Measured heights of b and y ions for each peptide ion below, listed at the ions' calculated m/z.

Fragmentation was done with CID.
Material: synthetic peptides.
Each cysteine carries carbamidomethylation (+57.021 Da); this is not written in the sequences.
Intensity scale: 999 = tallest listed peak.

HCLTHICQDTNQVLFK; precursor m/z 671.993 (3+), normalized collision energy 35
204.136	5	y_3++
206.094	1	b_3++
294.181	200	y_2
298.097	126	b_2
325.147	200	b_5++
374.721	18	y_6++
381.689	115	b_6++
407.265	155	y_3
411.181	38	b_3
425.245	16	y_7++
461.705	267	b_7++
506.334	82	y_4
512.229	100	b_4
525.734	124	b_8++
583.247	369	b_9++
626.803	209	y_10++
633.771	51	b_10++
634.392	97	y_5
649.287	491	b_5
683.345	42	y_11++
690.793	75	b_11++
748.435	132	y_6
751.875	141	y_12++
754.822	705	b_12++
762.372	255	b_6
802.398	145	y_13++
804.356	669	b_13++
849.483	262	y_7
858.941	460	y_14++
860.898	500	b_14++
922.402	48	b_7
934.433	177	b_15++
938.956	999	y_15++
964.510	282	y_8
1050.461	28	b_8
1092.568	224	y_9
1165.488	32	b_9
1252.599	269	y_10
1266.535	11	b_10
1365.683	38	y_11
1380.578	7	b_11
1502.742	2	y_12
1508.637	1	b_12
1603.790	1	y_13

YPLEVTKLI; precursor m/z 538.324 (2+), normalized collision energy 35
245.186	201	y_2
261.123	193	b_2
287.202	2	y_5++
373.281	98	y_3
374.207	115	b_3
408.265	81	y_7++
416.234	37	b_7++
456.792	999	y_8++
472.776	699	b_8++
474.329	192	y_4
503.250	207	b_4
573.397	306	y_5
602.318	135	b_5
702.440	358	y_6
703.366	216	b_6
815.524	418	y_7
831.461	551	b_7
912.576	93	y_8
944.545	258	b_8

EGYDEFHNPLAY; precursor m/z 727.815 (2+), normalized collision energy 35
253.118	69	y_2
350.135	4	b_3
366.202	5	y_3
431.216	1	y_7++
439.669	1	b_7++
463.255	38	y_4
465.162	13	b_4
495.738	2	y_8++
496.691	4	b_8++
545.217	29	b_9++
553.251	1	y_9++
577.298	15	y_5
594.204	12	b_5
601.759	216	b_10++
634.783	8	y_10++
637.278	999	b_11++
663.293	1	y_11++
714.357	14	y_6
741.273	4	b_6
861.425	25	y_7
878.332	15	b_7
990.468	13	y_8
992.374	59	b_8
1089.427	6	b_9
1105.495	14	y_9
1202.511	159	b_10
1273.548	36	b_11

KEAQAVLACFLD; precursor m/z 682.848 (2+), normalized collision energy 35
247.129	73	y_2
258.145	11	b_2
314.177	8	b_6++
329.182	40	b_3
394.197	120	y_3
406.237	4	b_8++
457.241	77	b_4
486.253	19	b_9++
528.278	170	b_5
554.228	380	y_4
559.787	259	b_10++
616.329	778	b_11++
625.265	420	y_5
627.346	999	b_6
738.349	710	y_6
740.430	673	b_7
811.467	599	b_8
837.417	133	y_7
908.455	105	y_8
971.498	287	b_9
1036.513	36	y_9
1107.550	25	y_10
1118.566	379	b_10
1231.650	3	b_11
1236.593	4	y_11

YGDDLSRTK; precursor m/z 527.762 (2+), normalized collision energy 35
221.092	199	b_2
246.150	2	y_4++
248.160	93	y_2
302.692	91	y_5++
336.119	372	b_3
360.206	229	y_6++
404.185	215	b_7++
404.262	215	y_3
417.719	592	y_7++
446.230	913	y_8++
451.146	579	b_4
454.709	29	b_8++
491.294	999	y_4
564.230	105	b_5
604.378	979	y_5
651.262	19	b_6
719.405	674	y_6
807.363	224	b_7
834.432	344	y_7
891.453	393	y_8
908.411	193	b_8

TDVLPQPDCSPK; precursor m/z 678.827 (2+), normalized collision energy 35
217.082	27	b_2
244.166	6	y_2
316.150	277	b_3
331.198	10	y_3
352.158	1	y_6++
416.187	1	y_7++
429.234	228	b_4
464.713	268	y_8++
491.228	22	y_4
521.255	120	y_9++
526.287	12	b_5
570.790	40	y_10++
606.255	4	y_5
628.303	2	y_11++
654.346	78	b_6
703.308	169	y_6
751.398	2	b_7
831.367	17	y_7
866.425	12	b_8
928.419	999	y_8
1026.456	11	b_9
1041.503	64	y_9
1113.488	12	b_10
1140.572	8	y_10
1210.541	1	b_11

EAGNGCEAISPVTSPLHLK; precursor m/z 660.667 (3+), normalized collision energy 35
199.132	7	y_3++
201.087	11	b_2
258.108	15	b_3
260.197	7	y_2
304.200	26	y_5++
347.716	31	y_6++
372.151	15	b_4
397.256	11	y_3
398.240	47	y_7++
429.173	9	b_5
447.774	10	y_8++
496.300	360	y_9++
510.340	23	y_4
539.816	999	y_10++
589.203	53	b_6
596.358	262	y_11++
607.393	107	y_5
631.877	296	y_12++
694.425	61	y_6
696.398	426	y_13++
718.246	10	b_7
776.414	261	y_14++
789.283	32	b_8
795.472	97	y_7
804.924	841	y_15++
860.902	28	b_17++
861.946	41	y_16++
890.457	203	y_17++
894.541	31	y_8
902.367	41	b_9
917.444	20	b_18++
925.975	24	y_18++
989.399	40	b_10
991.594	77	y_9
1078.625	48	y_10
1086.452	3	b_11
1185.521	2	b_12
1191.710	6	y_11
1262.747	1	y_12
1286.568	1	b_13

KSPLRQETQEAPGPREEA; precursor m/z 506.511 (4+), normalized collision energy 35
157.097	1	b_3++
216.134	2	b_2
219.098	2	y_2
252.624	1	y_4++
280.496	1	b_7+++
301.151	27	y_5++
313.187	1	b_3
314.179	1	b_8+++
329.661	3	y_6++
348.140	5	y_3
355.719	2	b_6++
356.865	15	b_9+++
378.188	51	y_7++
399.879	8	b_10+++
413.706	39	y_8++
420.240	17	b_7++
426.271	3	b_4
470.764	23	b_8++
474.916	72	b_13+++
478.228	10	y_9++
504.241	1	y_4
507.267	1	b_14+++
533.257	1	y_14+++
534.793	155	b_9++
542.257	1	y_10++
559.301	7	b_15+++
570.952	17	y_15+++
582.372	3	b_5
599.315	999	b_10++
601.294	135	y_5
602.315	58	b_16+++
603.303	23	y_16+++
632.313	16	y_17+++
657.302	2	y_12++
658.315	52	y_6
683.360	1	b_12++
710.431	1	b_6
711.870	42	b_13++
721.331	1	y_13++
755.368	943	y_7
760.397	1	b_14++
799.382	1	y_14++
826.405	6	y_8
838.447	1	b_15++
839.473	1	b_7
902.969	1	b_16++
940.521	1	b_8
955.448	2	y_9

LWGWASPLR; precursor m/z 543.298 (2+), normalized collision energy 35
175.119	24	y_1
272.166	130	y_5++
288.203	4	y_2
300.171	379	b_2
357.192	88	b_3
365.206	2	y_6++
385.256	106	y_3
393.716	4	y_7++
472.288	224	y_4
486.756	65	y_8++
614.309	130	b_5
701.341	42	b_6
729.404	94	y_6
786.426	999	y_7
798.393	3	b_7
911.477	18	b_8
972.505	18	y_8

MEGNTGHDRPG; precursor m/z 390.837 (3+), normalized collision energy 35
173.092	7	y_2
261.090	98	b_2
291.143	20	y_5++
318.112	2	b_3
319.654	6	y_6++
329.193	8	y_3
364.145	6	b_7++
370.178	14	y_7++
421.659	1	b_8++
427.199	11	y_8++
432.155	2	b_4
444.220	18	y_4
455.710	999	y_9++
499.709	3	b_9++
533.202	1	b_5
548.235	4	b_10++
581.279	11	y_5
590.224	1	b_6
638.300	4	y_6
739.348	4	y_7
910.413	1	y_9